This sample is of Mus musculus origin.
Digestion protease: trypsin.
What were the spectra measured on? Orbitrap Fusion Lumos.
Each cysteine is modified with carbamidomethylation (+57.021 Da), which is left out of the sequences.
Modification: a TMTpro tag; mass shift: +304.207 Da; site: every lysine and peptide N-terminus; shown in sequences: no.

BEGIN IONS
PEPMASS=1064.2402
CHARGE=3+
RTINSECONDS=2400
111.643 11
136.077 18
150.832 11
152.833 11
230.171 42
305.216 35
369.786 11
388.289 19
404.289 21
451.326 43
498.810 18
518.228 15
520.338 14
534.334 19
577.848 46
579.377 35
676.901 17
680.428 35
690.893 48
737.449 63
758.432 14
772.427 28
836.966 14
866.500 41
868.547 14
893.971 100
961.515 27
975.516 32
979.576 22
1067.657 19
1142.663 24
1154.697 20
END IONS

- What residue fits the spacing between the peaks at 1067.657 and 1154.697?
  The difference is 87.040, which corresponds to serine (S), residue mass 87.032.

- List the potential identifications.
  KMQASPEYQDYVYLEGTQK [99%]

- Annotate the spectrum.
  451.33: y1, 579.38: y2, 680.43: y3, 737.45: y4, 866.50: y5, 979.58: y6, 868.55: b2, 498.81: b3 2+, 1067.66: b4, 534.33: b4 2+, 1154.70: b5, 577.85: b5 2+, 690.89: b7 2+, 772.43: b8 2+, 893.97: b10 2+, 975.52: b11 2+, 518.23: int(PEYQ), 136.08: immonium Y, 305.22: tag ion

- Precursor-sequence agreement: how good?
  Calculation gives m/z 1064.2352, hence an error of +4.7 ppm.

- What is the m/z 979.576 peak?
  The peak at m/z 979.576 belongs to y6, i.e. the last 6 residues (LEGTQK), charge 1+.